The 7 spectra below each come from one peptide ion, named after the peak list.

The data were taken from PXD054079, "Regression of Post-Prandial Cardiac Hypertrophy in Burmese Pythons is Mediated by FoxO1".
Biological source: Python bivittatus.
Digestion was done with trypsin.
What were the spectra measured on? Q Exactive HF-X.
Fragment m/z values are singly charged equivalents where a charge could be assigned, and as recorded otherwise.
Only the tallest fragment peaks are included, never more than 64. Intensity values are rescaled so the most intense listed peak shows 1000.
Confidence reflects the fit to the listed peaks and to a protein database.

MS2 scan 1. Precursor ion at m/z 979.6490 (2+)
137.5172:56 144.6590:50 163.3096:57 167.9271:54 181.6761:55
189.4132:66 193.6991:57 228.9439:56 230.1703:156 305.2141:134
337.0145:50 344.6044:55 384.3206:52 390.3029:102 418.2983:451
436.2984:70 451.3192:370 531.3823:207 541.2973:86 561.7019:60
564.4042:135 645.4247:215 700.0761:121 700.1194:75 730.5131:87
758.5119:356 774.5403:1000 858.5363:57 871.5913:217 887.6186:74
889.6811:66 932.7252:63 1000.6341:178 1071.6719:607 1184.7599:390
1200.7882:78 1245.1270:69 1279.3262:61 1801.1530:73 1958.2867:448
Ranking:
1. [+304.2071]-LINIIEAIPLIK[+304.2071] [99%]
Mods: a TMTpro tag on the N-terminus and a TMTpro tag on K12
Molecular formula: C81[13C]14H166N16[15N]4O22
Explained intensity: 76%
Bonds covered: 10 of 11
Observed mass: 1957.283 Da
Annotated peaks: [(305.21, "cleaved tag"), (390.30, "a1+"), (418.30, "b1+"), (451.32, "y1+"), (531.38, "b2+"), (564.40, "y2+"), (645.42, "b3+"), (730.51, "a4+"), (758.51, "b4+"), (774.54, "y4+"), (871.59, "b5+"), (887.62, "y5+"), (1000.63, "b6+"), (1071.67, "b7+"), (1184.76, "b8+"), (1200.79, "y8+"), (1958.29, "prec+")]

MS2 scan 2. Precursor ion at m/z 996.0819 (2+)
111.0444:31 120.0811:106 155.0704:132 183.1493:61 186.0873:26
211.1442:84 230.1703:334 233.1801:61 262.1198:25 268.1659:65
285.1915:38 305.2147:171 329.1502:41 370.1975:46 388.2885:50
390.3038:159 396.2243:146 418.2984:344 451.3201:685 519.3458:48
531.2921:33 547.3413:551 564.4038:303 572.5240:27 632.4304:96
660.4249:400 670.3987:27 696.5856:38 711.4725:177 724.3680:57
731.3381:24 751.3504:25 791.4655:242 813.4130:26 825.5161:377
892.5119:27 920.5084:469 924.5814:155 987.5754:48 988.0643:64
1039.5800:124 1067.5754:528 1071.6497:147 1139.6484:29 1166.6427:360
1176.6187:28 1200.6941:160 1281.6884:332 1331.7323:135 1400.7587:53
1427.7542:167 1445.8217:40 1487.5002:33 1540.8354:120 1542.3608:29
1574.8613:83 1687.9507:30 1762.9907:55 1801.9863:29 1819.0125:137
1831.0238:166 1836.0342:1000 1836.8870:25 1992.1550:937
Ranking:
1. [+304.2071]-LEIMEFVNFLK[+304.2071] [99%]
Mods: a TMTpro tag on the N-terminus and a TMTpro tag on K11
Molecular formula: C82[13C]14H153N15[15N]4O23S
Explained intensity: 58%
Bonds covered: 10 of 10
Observed mass: 1990.149 Da
Annotated peaks: [(120.08, "immonium F"), (262.12, "internal-NF"), (305.21, "cleaved tag"), (390.30, "a1+"), (418.30, "b1+"), (451.32, "y1+"), (519.35, "a2+"), (547.34, "b2+"), (564.40, "y2+"), (632.43, "a3+"), (660.42, "b3+"), (711.47, "y3+"), (791.47, "b4+"), (825.52, "y4+"), (892.51, "a5+"), (920.51, "b5+"), (924.58, "y5+"), (987.58, "prec-NH3++"), (1039.58, "a6+"), (1067.58, "b6+"), (1071.65, "y6+"), (1166.64, "b7+"), (1200.69, "y7+"), (1331.73, "y8+"), (1427.75, "b9+"), (1540.84, "b10+")]

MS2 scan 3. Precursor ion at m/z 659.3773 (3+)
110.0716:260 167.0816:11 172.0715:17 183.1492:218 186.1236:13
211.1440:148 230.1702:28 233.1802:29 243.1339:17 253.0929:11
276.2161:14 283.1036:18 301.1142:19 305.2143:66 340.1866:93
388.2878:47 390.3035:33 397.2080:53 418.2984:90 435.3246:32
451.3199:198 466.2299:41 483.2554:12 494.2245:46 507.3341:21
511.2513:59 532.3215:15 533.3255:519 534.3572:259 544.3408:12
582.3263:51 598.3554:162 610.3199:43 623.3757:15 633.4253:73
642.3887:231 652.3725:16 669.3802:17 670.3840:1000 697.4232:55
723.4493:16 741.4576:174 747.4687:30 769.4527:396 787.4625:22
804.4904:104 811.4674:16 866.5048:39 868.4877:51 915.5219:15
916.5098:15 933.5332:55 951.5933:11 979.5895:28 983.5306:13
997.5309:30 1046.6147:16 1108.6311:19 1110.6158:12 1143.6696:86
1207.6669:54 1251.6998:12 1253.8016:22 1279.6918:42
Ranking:
1. [+304.2071]-IDHVPLEGNVM[+15.9949]K[+304.2071] [99%]
Mods: a TMTpro tag on the N-terminus, oxidation on M11 and a TMTpro tag on K12
Molecular formula: C75[13C]14H148N18[15N]4O25S
Explained intensity: 91%
Bonds covered: 11 of 11
Observed mass: 1975.110 Da
Annotated peaks: [(110.07, "immonium H"), (172.07, "internal-GN"), (183.15, "internal-PL-CO"), (211.14, "internal-PL"), (243.13, "internal-LE"), (253.09, "internal-DH"), (283.10, "internal-EGN-H2O"), (301.11, "internal-EGN"), (305.21, "cleaved tag"), (340.19, "internal-PLE"), (390.30, "a1+"), (397.21, "internal-PLEG"), (418.30, "b1+"), (451.32, "y1+"), (511.25, "internal-PLEGN"), (533.33, "b2+"), (534.36, "y2-CH4SO+"), (598.36, "y2+"), (610.32, "internal-PLEGNV"), (633.43, "y3-CH4SO+"), (642.39, "a3+"), (652.37, "b3-H2O+"), (670.38, "b3+"), (697.42, "y3+"), (741.46, "a4+"), (747.47, "y4-CH4SO+"), (769.45, "b4+"), (804.49, "y5-CH4SO+"), (811.47, "y4+"), (866.50, "b5+"), (868.49, "y5+"), (933.53, "y6-CH4SO+"), (951.59, "a6+"), (979.59, "b6+"), (997.53, "y6+"), (1046.61, "y7-CH4SO+"), (1108.63, "b7+"), (1110.62, "y7+"), (1143.67, "y8-CH4SO+"), (1207.67, "y8+"), (1251.70, "a9+"), (1279.69, "b9+")]

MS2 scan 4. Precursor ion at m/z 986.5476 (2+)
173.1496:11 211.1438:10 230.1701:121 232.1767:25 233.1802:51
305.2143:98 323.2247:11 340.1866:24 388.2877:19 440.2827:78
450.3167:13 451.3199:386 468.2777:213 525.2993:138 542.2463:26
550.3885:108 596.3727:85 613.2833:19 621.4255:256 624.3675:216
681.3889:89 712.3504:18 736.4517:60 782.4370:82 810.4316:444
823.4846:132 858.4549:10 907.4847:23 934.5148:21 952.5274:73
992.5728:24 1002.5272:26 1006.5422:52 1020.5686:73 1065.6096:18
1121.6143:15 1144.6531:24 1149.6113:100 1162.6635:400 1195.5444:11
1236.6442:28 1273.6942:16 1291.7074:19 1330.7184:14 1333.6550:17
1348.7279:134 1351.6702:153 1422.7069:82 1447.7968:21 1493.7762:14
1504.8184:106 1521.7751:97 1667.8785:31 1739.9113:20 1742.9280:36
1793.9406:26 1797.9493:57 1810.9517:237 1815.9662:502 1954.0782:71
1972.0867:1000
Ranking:
1. [+304.2071]-YGVGEPLESDAVK[+304.2071] [99%]
Mods: a TMTpro tag on the N-terminus and a TMTpro tag on K13
Molecular formula: C76[13C]14H144N16[15N]4O28
Explained intensity: 79%
Bonds covered: 12 of 12
Observed mass: 1971.081 Da
Annotated peaks: [(211.14, "internal-PL"), (305.21, "cleaved tag"), (340.19, "internal-EPL"), (440.28, "a1+"), (451.32, "y1+"), (468.28, "b1+"), (525.30, "b2+"), (542.25, "internal-PLESD"), (550.39, "y2+"), (596.37, "a3+"), (613.28, "internal-PLESDA"), (621.43, "y3+"), (624.37, "b3+"), (681.39, "b4+"), (736.45, "y4+"), (782.44, "a5+"), (810.43, "b5+"), (823.48, "y5+"), (907.48, "b6+"), (934.51, "y6-H2O+"), (952.53, "y6+"), (992.57, "a7+"), (1020.57, "b7+"), (1065.61, "y7+"), (1121.61, "a8+"), (1144.65, "y8-H2O+"), (1149.61, "b8+"), (1162.66, "y8+"), (1236.64, "b9+"), (1273.69, "y9-H2O+"), (1291.71, "y9+"), (1330.72, "y10-H2O+"), (1333.66, "b10-H2O+"), (1348.73, "y10+"), (1351.67, "b10+"), (1422.71, "b11+"), (1447.80, "y11+"), (1493.78, "a12+"), (1504.82, "y12+"), (1521.78, "b12+"), (1972.09, "prec+")]

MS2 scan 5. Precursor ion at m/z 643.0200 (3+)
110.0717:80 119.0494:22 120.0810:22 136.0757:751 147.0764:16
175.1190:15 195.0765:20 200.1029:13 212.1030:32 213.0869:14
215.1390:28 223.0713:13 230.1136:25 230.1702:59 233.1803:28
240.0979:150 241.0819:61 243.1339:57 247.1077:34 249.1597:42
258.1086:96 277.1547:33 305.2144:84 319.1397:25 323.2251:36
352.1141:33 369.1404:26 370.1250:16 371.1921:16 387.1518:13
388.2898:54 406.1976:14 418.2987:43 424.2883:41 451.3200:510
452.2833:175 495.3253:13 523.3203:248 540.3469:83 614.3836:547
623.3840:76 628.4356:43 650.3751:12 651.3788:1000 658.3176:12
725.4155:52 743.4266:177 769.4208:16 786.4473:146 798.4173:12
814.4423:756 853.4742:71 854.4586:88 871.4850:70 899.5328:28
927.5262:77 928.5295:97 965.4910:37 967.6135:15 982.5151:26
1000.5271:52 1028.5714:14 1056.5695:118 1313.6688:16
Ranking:
1. [+304.2071]-FAQYLEQEYK[+304.2071] [99%]
Mods: a TMTpro tag on the N-terminus and a TMTpro tag on K10
Molecular formula: C78[13C]14H137N15[15N]4O25
Explained intensity: 86%
Bonds covered: 9 of 9
Observed mass: 1926.038 Da
Annotated peaks: [(120.08, "immonium F"), (136.08, "immonium Y"), (200.10, "internal-AQ"), (215.14, "internal-LE-CO"), (230.11, "internal-EQ-CO"), (240.10, "internal-EQ-H2O"), (243.13, "internal-LE"), (249.16, "internal-YL-CO"), (258.11, "internal-EQ"), (277.15, "internal-YL"), (305.21, "cleaved tag"), (369.14, "internal-EQE-H2O"), (371.19, "internal-LEQ"), (387.15, "internal-EQE"), (406.20, "internal-YLE"), (424.29, "a1+"), (451.32, "y1+"), (452.28, "b1+"), (495.33, "a2+"), (523.32, "b2+"), (614.38, "y2+"), (623.38, "a3+"), (651.38, "b3+"), (725.42, "y3-H2O+"), (743.43, "y3+"), (786.45, "a4+"), (814.44, "b4+"), (853.47, "y4-H2O+"), (854.46, "y4-NH3+"), (871.49, "y4+"), (899.53, "a5+"), (927.53, "b5+"), (982.52, "y5-H2O+"), (1000.53, "y5+"), (1028.57, "a6+"), (1056.57, "b6+"), (1313.67, "b8+")]

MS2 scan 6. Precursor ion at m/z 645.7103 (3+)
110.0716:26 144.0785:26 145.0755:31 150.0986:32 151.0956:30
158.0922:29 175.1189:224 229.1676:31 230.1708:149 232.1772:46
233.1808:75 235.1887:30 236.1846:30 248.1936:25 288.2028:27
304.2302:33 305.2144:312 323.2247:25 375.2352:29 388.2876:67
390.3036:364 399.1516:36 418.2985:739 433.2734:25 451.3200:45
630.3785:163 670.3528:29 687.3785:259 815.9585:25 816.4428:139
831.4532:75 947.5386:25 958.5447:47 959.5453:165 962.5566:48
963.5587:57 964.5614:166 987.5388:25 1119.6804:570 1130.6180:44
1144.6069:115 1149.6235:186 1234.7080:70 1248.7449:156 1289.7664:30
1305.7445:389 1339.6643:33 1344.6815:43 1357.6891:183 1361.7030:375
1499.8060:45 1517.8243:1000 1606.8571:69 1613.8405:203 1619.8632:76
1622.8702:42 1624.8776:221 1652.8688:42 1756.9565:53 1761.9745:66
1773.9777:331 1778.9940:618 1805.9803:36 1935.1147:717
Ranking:
1. [+304.2071]-IPDADK[+304.2071]PSQSLR [99%]
Mods: a TMTpro tag on the N-terminus and a TMTpro tag on K6
Molecular formula: C72[13C]14H145N19[15N]4O26
Explained intensity: 57%
Bonds covered: 8 of 11
Observed mass: 1934.109 Da
Annotated peaks: [(158.09, "y1-NH3+"), (175.12, "y1+"), (288.20, "y2+"), (305.21, "cleaved tag"), (375.24, "y3+"), (390.30, "a1+"), (399.15, "internal-PDAD"), (418.30, "b1+"), (630.38, "b3+"), (670.35, "y6-NH3+"), (687.38, "y6+"), (816.44, "b5+"), (831.45, "internal-PDADK[+304.2071]"), (1119.68, "y7+"), (1234.71, "y8+"), (1248.74, "b6+"), (1305.74, "y9+"), (1499.81, "y11-H2O+"), (1517.82, "y11+"), (1935.11, "prec+")]

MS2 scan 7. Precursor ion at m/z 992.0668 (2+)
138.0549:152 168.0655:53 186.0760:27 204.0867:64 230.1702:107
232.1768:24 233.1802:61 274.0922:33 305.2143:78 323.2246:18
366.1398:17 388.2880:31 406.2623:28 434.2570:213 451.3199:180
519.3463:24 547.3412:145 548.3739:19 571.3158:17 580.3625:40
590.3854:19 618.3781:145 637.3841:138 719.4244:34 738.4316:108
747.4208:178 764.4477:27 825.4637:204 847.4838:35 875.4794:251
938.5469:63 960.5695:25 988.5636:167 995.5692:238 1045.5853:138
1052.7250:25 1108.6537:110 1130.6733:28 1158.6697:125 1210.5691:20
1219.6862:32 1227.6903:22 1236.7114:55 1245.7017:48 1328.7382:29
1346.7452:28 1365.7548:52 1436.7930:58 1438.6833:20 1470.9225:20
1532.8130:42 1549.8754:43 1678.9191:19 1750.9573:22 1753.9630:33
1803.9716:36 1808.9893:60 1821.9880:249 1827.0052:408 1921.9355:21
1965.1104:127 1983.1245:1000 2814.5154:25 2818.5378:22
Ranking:
1. [+304.2071]-ELAEQLGLSTGEK[+304.2071] [99%]
Mods: a TMTpro tag on the N-terminus and a TMTpro tag on K13
Molecular formula: C74[13C]14H149N17[15N]4O29
Explained intensity: 70%
Bonds covered: 12 of 12
Observed mass: 1982.119 Da
Annotated peaks: [(305.21, "cleaved tag"), (406.26, "a1+"), (434.26, "b1+"), (451.32, "y1+"), (519.35, "a2+"), (547.34, "b2+"), (580.36, "y2+"), (590.39, "a3+"), (618.38, "b3+"), (637.38, "y3+"), (719.42, "a4+"), (738.43, "y4+"), (747.42, "b4+"), (825.46, "y5+"), (847.48, "a5+"), (875.48, "b5+"), (938.55, "y6+"), (960.57, "a6+"), (988.56, "b6+"), (995.57, "y7+"), (1045.59, "b7+"), (1108.65, "y8+"), (1130.67, "a8+"), (1158.67, "b8+"), (1219.69, "y9-NH3+"), (1227.69, "b9-H2O+"), (1236.71, "y9+"), (1245.70, "b9+"), (1328.74, "b10-H2O+"), (1346.75, "b10+"), (1365.75, "y10+"), (1436.79, "y11+"), (1532.81, "b12+"), (1549.88, "y12+"), (1983.12, "prec+")]